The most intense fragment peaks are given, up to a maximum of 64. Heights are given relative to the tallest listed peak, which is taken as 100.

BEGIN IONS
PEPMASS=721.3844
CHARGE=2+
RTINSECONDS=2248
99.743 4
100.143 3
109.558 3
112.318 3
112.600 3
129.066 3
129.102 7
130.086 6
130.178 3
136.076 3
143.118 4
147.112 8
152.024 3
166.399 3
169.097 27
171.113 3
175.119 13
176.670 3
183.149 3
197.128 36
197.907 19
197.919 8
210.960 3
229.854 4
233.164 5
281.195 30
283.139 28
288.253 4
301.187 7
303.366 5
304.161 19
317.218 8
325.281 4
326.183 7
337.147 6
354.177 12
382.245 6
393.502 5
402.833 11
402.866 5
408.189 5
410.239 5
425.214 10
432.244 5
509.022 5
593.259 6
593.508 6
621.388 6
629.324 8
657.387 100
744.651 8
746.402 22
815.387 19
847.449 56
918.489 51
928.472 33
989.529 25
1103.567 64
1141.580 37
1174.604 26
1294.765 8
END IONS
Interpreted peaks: 1103.567 y11; 847.449 y8; 918.489 y9; 283.139 internal PAN; 1174.604 y12; 989.529 y10; 746.402 y7; 354.177 internal APAN; 425.214 internal PANAA; 317.218 y3; 147.112 y1; 129.102 y1-H2O; 130.086 y1-NH3; 432.244 y4; 143.118 a2; 171.113 b2
Likeliest peptide: VAPANAATSVQDAVK (confidence 99%)
Mods: none
Elemental formula: C61H104N18O22
Monoisotopic mass: 1440.7573 Da
Precursor error: -2.1 ppm
Explained intensity: 40%
Backbone bonds with an ion: 10 of 14
Protein: Carbamoyl phosphate synthase arginine-specific large chain (A0A3Q0KU51)
Organism: Schistosoma mansoni
Observed mass: 1440.754 Da
Order not fixed by the main ion series: V1-A2, S9-Q11, A13-V14

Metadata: The material is from Schistosoma mansoni. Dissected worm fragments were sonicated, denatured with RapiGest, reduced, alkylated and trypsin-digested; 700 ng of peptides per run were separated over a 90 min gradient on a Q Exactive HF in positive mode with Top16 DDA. Sample conditions: material: esophageal fragment of adult worm; time: adult, 45 days after mouse infection. Enzymatic digestion was performed using trypsin. The mass spectrometer was Q Exactive HF.